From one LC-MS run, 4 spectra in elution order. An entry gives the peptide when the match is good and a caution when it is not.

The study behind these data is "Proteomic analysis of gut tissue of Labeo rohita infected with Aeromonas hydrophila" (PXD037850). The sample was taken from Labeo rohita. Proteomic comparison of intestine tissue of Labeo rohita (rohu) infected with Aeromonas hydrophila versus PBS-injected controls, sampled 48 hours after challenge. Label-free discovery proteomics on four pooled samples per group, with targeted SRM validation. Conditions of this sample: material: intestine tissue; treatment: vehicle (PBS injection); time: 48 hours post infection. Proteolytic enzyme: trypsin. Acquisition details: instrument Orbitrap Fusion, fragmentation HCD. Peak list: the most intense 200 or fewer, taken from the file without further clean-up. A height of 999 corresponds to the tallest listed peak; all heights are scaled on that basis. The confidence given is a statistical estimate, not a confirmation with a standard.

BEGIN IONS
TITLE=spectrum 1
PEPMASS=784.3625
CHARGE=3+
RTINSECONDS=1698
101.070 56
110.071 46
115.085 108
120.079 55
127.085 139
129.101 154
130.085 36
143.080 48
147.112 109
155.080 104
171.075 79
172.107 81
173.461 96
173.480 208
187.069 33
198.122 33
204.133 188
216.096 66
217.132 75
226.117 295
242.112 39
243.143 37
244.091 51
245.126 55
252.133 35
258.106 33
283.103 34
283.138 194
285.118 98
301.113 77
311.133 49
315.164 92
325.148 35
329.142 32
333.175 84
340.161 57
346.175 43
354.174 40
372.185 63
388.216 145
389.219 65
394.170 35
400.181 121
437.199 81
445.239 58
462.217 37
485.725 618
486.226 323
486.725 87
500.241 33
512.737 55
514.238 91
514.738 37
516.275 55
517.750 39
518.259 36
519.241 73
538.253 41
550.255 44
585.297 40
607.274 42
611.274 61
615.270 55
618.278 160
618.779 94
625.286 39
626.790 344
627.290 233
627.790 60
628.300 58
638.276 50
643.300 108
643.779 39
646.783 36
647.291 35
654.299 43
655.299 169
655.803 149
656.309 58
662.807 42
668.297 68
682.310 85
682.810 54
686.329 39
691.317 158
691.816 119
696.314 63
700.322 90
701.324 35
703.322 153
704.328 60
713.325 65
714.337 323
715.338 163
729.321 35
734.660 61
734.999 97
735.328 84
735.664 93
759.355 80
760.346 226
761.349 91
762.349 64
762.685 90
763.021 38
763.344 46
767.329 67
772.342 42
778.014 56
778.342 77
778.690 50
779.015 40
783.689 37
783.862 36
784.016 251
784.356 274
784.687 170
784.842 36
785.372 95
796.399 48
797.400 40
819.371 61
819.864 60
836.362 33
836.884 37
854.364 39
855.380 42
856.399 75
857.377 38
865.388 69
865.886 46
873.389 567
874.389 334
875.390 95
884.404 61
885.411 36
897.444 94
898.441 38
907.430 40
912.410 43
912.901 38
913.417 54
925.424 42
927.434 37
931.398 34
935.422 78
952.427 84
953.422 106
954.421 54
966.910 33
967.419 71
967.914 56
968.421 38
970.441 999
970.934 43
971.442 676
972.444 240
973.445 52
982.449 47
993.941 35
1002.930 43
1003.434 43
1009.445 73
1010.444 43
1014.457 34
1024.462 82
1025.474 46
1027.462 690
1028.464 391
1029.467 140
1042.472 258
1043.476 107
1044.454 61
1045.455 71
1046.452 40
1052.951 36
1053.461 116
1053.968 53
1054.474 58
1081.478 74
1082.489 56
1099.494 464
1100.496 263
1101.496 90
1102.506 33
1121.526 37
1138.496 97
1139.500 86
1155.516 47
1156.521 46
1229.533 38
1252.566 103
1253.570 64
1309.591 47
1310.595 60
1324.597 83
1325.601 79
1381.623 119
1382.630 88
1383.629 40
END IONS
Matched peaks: Q immonium = 101.070, internal-GP-CO = 127.085, y1-H2O = 129.101, y1-NH3 = 130.085, internal-P[Oxidation]G-CO = 143.080, y1 = 147.112, internal-GP = 155.080, internal-P[Oxidation]G = 171.075, internal-DA = 187.069, internal-PQ-CO = 198.122, y2 = 204.133, a3 = 216.096, internal-PQ = 226.117, internal-GPS = 242.112, b3 = 244.091, internal-P[Oxidation]GS = 258.106, b4-H2O = 283.103, internal-GPQ = 283.138, b4 = 301.113, y3-H2O = 315.164, internal-GPP[Oxidation]G = 325.148, internal-P[Oxidation]GSA = 329.142, y3 = 333.175, internal-GPQG = 340.161, internal-AGPQ = 354.174, a5 = 372.185, b5 = 400.181, y9++ = 437.199, y4 = 462.217, y10++ = 485.725, y10++ isotope = 486.226, y10++ 2nd isotope = 486.725, b12-H2O++ = 512.737, y11++ = 514.238, y11++ isotope = 514.738, y5 = 519.241, b13++ = 550.255, b7 = 585.297, y13-NH3++ = 618.278, y13-NH3++ isotope = 618.779, y13++ = 626.790, y13++ isotope = 627.290, y13++ 2nd isotope = 627.790, y14-NH3++ = 646.783, b15-NH3++ = 654.299, y14++ = 655.299, y14++ isotope = 655.803, y14++ 2nd isotope = 656.309, b15++ = 662.807, b16-H2O++ = 682.310, b16-H2O++ isotope = 682.810, b16++ = 691.317, b16++ isotope = 691.816, y7 = 703.322, y7 isotope = 704.328, b8 = 714.337, b8 isotope = 715.338, y8 = 760.346, y8 isotope = 761.349, y8 2nd isotope = 762.349, prec-NH3+++ = 778.690, prec+++ = 784.356, prec+++ isotope = 784.687, y18++ = 819.371, y9-H2O = 855.380, y9 = 873.389, y9 isotope = 874.389, y9 2nd isotope = 875.390, b10 = 884.404, b10 isotope = 885.411, y10-H2O = 952.427, b11-H2O = 953.422, b11-H2O isotope = 954.421, y10 = 970.441, y10 isotope = 971.442, y10 2nd isotope = 972.444, y10 3rd isotope = 973.445, y11-H2O = 1009.445, y11-H2O isotope = 1010.444, b12-H2O = 1024.462, y11 = 1027.462, y11 isotope = 1028.464, y11 2nd isotope = 1029.467, b12 = 1042.472, b12 isotope = 1043.476, b13-H2O = 1081.478, b13-H2O isotope = 1082.489, b13 = 1099.494, b13 isotope = 1100.496, b13 2nd isotope = 1101.496, b13 3rd isotope = 1102.506, y12-NH3 = 1138.496, y12-NH3 isotope = 1139.500, y12 = 1155.516, y12 isotope = 1156.521, y13 = 1252.566, y13 isotope = 1253.570, y14 = 1309.591, y14 isotope = 1310.595, b15 = 1324.597, b15 isotope = 1325.601, b16 = 1381.623, b16 isotope = 1382.630, b16 2nd isotope = 1383.629
Putative peptide: GDAGVKGEP[Oxidation]GSAGPQGPP[Oxidation]GPSGEEGK
How sure: 0.75
Also possible: other (prob. 0.25)

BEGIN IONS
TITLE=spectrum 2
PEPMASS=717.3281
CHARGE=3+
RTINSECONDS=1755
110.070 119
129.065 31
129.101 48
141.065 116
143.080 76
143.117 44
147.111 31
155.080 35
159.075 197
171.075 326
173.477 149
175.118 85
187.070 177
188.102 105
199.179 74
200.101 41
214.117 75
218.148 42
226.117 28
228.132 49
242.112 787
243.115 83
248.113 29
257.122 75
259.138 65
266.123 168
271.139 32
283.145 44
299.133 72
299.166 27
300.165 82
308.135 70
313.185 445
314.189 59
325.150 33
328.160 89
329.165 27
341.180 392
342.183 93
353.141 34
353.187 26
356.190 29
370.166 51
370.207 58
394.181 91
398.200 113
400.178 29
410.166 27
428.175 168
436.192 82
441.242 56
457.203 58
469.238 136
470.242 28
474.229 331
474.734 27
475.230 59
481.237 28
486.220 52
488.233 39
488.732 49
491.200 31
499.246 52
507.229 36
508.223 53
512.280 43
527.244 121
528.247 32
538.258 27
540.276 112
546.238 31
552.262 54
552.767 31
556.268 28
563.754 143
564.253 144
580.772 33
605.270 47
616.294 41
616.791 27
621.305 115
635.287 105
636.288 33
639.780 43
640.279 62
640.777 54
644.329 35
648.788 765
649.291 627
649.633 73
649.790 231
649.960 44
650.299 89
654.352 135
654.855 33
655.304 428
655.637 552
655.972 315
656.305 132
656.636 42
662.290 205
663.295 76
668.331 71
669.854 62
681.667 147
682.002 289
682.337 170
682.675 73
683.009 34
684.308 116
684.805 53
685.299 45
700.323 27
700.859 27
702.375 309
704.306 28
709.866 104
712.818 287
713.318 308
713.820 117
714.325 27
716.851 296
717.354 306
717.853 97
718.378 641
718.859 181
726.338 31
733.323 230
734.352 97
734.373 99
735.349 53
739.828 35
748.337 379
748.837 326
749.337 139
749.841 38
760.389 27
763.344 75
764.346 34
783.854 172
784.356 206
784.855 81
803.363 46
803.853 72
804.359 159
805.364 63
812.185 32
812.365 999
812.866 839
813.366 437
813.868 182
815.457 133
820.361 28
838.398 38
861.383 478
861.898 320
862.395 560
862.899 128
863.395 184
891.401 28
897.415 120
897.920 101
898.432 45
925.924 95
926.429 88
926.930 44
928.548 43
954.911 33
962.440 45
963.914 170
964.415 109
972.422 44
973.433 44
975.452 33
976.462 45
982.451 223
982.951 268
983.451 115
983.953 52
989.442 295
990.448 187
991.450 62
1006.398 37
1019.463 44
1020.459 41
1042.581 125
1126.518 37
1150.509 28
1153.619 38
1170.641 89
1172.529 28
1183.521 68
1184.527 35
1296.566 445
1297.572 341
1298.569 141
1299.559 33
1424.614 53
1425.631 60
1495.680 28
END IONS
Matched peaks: H immonium = 110.070, internal-GA = 129.065, internal-AA = 143.080, a2 = 159.075, internal-P[Oxidation]G = 171.075, y1 = 175.118, b2 = 187.070, internal-GAA = 200.101, internal-GAV = 228.132, internal-P[Oxidation]GA = 242.112, internal-P[Oxidation]GA isotope = 243.115, internal-QGA = 257.122, internal-HQ = 266.123, internal-AAGA = 271.139, internal-GAP[Oxidation]G = 299.133, internal-P[Oxidation]GH = 308.135, internal-QGAA = 328.160, internal-QGAA isotope = 329.165, internal-P[Oxidation]GAV = 341.180, internal-P[Oxidation]GAV isotope = 342.183, internal-HQGA = 394.181, internal-P[Oxidation]GAVG = 398.200, a5 = 400.178, b5-H2O = 410.166, b5 = 428.175, internal-P[Oxidation]GHQ = 436.192, y4-NH3 = 457.203, internal-P[Oxidation]GAVGA = 469.238, internal-P[Oxidation]GAVGA isotope = 470.242, y4 = 474.229, y4 isotope = 475.230, y10-H2O++ = 486.220, a6 = 499.246, b6 = 527.244, b6 isotope = 528.247, y11++ = 563.754, internal-P[Oxidation]GHQGA = 564.253, y5 = 605.270, y13-H2O++ = 639.780, y13-NH3++ = 640.279, y13-NH3++ isotope = 640.777, y13++ = 648.788, y13++ isotope = 649.291, y13++ 2nd isotope = 649.790, b8 = 655.304, b8 isotope = 656.305, y6 = 662.290, y6 isotope = 663.295, y14++ = 684.308, y14++ isotope = 684.805, b17-H2O++ = 700.323, y15-NH3++ = 704.306, y15++ = 712.818, y15++ isotope = 713.318, y15++ 2nd isotope = 713.820, y15++ 3rd isotope = 714.325, b9 = 726.338, y7 = 733.323, y16-NH3++ = 739.828, y16++ = 748.337, y16++ isotope = 748.837, y16++ 2nd isotope = 749.337, y16++ 3rd isotope = 749.841, y17++ = 783.854, y17++ isotope = 784.356, y17++ 2nd isotope = 784.855, y18-H2O++ = 803.363, y18-NH3++ = 803.853, y8 = 804.359, y8 isotope = 805.364, y18++ = 812.365, y18++ isotope = 812.866, y18++ 2nd isotope = 813.366, y18++ 3rd isotope = 813.868, y9 = 861.383, y19++ = 861.898, y19++ isotope = 862.395, y19++ 2nd isotope = 862.899, y19++ 3rd isotope = 863.395, y20++ = 897.415, y20++ isotope = 897.920, y21++ = 925.924, y21++ isotope = 926.429, y21++ 2nd isotope = 926.930, y10-NH3 = 972.422, y10-NH3 isotope = 973.433, y22++ = 982.451, y22++ isotope = 982.951, y22++ 2nd isotope = 983.451, y22++ 3rd isotope = 983.953, y10 = 989.442, y10 isotope = 990.448, y10 2nd isotope = 991.450, y12 = 1183.521, y12 isotope = 1184.527, y13 = 1296.566, y13 isotope = 1297.572, y13 2nd isotope = 1298.569, y15 = 1424.614, y16 = 1495.680
Putative peptide: GEP[Oxidation]GAVGAAGAP[Oxidation]GHQGAAGMP[Oxidation]GER
How sure: 0.75
Also possible: other (prob. 0.25)

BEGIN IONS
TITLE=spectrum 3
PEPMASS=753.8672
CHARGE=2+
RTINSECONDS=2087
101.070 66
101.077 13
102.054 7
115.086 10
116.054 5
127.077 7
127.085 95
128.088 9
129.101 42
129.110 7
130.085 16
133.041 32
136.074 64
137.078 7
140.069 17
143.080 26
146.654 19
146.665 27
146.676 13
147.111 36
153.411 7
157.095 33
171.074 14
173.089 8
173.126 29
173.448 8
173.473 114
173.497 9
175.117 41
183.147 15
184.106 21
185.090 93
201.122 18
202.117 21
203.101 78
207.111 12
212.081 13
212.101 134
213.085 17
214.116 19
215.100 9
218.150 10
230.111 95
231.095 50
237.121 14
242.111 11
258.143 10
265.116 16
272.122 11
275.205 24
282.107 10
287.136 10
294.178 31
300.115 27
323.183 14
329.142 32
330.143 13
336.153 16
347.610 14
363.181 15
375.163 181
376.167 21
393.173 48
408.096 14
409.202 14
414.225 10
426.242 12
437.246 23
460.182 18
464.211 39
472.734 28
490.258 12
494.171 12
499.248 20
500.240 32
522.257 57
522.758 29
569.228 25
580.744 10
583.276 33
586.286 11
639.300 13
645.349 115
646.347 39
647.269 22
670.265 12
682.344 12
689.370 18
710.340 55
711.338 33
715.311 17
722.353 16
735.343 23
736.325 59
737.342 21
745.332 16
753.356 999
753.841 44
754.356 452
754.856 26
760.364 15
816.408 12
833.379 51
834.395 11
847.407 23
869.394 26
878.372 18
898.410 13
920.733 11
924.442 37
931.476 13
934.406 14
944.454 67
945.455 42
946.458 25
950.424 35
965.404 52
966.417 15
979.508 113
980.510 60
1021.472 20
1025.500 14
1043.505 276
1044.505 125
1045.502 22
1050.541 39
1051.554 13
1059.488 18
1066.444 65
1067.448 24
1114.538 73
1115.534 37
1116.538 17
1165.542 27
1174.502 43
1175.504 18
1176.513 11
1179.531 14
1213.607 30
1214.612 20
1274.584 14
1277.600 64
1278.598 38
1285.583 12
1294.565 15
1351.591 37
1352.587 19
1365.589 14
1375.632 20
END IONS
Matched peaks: a1 = 101.070, E immonium = 102.054, y1-H2O = 129.101, y1-NH3 = 130.085, Y immonium = 136.074, Y immonium isotope = 137.078, y1 = 147.111, a2 = 202.117, b2-H2O = 212.101, b2 = 230.111, y2-H2O = 258.143, internal-TYA = 336.153, y3 = 363.181, b3-H2O = 375.163, b3-H2O isotope = 376.167, b3 = 393.173, b4 = 464.211, y9-CH4SO++ = 490.258, y4 = 500.240, y9++ = 522.257, y9++ isotope = 522.758, y5-CH4SO = 583.276, y11++ = 639.300, y5 = 647.269, y6-CH4SO = 682.344, y7 = 833.379, y9-CH4SO = 979.508, y9-CH4SO isotope = 980.510, y9-H2O = 1025.500, y9 = 1043.505, y9 isotope = 1044.505, y9 2nd isotope = 1045.502, y10-CH4SO = 1050.541, y10 = 1114.538, y10 isotope = 1115.534, y10 2nd isotope = 1116.538, y11-CH4SO = 1213.607, y11-CH4SO isotope = 1214.612, y11 = 1277.600, y11 isotope = 1278.598
Putative peptide: [Carbamidomethyl]-ATYAPLSVM[Oxidation]HSEK
How sure: 0.70
Also possible: other (prob. 0.30)

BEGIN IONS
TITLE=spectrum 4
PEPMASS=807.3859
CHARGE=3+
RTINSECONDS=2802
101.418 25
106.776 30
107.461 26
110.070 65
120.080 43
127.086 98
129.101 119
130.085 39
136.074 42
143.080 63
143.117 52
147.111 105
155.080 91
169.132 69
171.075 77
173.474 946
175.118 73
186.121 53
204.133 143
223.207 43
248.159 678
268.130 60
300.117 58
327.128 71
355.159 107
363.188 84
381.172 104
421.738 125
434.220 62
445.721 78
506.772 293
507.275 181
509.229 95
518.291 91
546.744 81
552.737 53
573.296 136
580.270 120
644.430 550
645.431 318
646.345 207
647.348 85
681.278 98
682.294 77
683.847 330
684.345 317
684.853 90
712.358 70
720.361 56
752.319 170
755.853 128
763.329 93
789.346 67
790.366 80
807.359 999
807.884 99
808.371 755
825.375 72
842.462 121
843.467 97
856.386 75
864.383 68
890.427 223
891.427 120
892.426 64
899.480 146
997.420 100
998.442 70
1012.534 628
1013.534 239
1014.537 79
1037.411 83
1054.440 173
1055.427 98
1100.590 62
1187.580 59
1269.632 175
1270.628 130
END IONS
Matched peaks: y1-H2O = 129.101, y1-NH3 = 130.085, y1 = 147.111, y2-H2O = 186.121, y2 = 204.133, internal-GPP[Oxidation] = 268.130, b4 = 327.128, internal-PEGA = 355.159, internal-PGPE = 381.172, y10++ = 421.738, y12++ = 506.772, y12++ isotope = 507.275, internal-PGPEGA = 509.229, y6 = 518.291, y8 = 646.345, y8 isotope = 647.348, b8 = 681.278, y16++ = 683.847, y16++ isotope = 684.345, y17++ = 712.358, b9 = 752.319, y10 = 842.462, y10 isotope = 843.467, y11 = 899.480, b12 = 997.420, y12 = 1012.534, y12 isotope = 1013.534, y12 2nd isotope = 1014.537, b13 = 1054.440, y15 = 1269.632, y15 isotope = 1270.628
Putative peptide: GDPGPEGAAGSTGPP[Oxidation]GSP[Oxidation]GPVGASGGIGK
How sure: 0.40
Also possible: other (prob. 0.60)